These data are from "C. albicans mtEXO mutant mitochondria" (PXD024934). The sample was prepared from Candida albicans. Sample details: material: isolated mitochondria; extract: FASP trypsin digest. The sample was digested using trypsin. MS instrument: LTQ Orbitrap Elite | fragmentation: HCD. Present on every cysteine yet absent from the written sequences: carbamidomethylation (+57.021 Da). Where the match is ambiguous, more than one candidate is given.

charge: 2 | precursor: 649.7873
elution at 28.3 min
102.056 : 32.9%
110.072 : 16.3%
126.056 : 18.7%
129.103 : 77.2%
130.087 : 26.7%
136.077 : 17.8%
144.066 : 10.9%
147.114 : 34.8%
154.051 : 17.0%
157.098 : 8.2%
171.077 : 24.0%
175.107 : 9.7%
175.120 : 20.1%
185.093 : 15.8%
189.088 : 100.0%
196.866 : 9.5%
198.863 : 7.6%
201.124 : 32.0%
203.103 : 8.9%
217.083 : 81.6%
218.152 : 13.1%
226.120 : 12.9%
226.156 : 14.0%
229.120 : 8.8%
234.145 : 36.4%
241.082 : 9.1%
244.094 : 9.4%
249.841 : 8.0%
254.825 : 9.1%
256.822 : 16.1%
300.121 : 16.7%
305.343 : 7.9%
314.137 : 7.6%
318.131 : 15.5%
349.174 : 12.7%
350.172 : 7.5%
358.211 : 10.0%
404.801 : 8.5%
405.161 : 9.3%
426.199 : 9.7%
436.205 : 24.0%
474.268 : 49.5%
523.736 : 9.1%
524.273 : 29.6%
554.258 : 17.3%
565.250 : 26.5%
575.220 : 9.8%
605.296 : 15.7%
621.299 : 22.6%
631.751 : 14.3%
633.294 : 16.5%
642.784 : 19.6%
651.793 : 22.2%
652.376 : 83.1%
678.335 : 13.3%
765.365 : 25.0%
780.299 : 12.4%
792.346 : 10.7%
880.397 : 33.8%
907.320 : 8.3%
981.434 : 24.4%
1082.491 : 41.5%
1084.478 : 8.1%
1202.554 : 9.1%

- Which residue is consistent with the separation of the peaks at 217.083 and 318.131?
  The two peaks differ by 101.048; this matches threonine (T), residue mass 101.048.

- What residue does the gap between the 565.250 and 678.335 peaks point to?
  The residue mass of leucine or isoleucine (L/I) is 113.084, which matches the gap of 113.085.

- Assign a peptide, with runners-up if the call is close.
  SETTDSLESDSK
How sure: very high

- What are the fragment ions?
  102.056 → Imm-E
129.103 → y(1)-H2O
130.087 → y(1)-NH3
147.114 → y(1)
189.088 → a(2)
217.083 → b(2)
234.145 → y(2)
300.121 → b(3)-H2O
318.131 → b(3)
349.174 → y(3)
405.161 → internal TTDS
436.205 → y(4)
565.250 → y(5)
678.335 → y(6)
765.365 → y(7)
880.397 → y(8)
981.434 → y(9)
1082.491 → y(10)

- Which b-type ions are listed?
  b2 and b3.

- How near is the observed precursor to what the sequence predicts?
  The expected m/z is 649.7833, making the error +6.1 ppm.

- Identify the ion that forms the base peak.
  The m/z 189.088 peak is a(2), meaning the first 2 residues (SE), charge 1+, minus CO.

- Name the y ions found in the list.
  y1, y2, y3, y4, y5, y6, y7, y8, y9 and y10.